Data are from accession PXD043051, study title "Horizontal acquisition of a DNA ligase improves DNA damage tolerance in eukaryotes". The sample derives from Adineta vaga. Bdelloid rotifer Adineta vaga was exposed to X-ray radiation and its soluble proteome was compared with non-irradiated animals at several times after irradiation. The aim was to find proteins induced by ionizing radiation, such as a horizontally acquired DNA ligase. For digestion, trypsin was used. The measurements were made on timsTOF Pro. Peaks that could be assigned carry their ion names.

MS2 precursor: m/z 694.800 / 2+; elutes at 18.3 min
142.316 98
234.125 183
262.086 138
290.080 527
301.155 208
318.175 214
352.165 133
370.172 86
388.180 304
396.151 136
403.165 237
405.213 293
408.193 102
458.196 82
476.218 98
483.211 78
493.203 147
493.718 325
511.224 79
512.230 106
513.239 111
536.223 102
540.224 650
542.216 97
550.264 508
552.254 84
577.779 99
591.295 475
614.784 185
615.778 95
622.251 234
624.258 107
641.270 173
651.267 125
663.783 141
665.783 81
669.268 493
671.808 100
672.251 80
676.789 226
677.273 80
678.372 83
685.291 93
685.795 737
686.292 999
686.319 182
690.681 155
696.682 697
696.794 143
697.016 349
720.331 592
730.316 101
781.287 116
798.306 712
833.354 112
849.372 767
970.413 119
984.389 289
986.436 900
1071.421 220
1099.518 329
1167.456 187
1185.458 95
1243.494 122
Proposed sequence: unidentified
Measured neutral mass: 1387.585 Da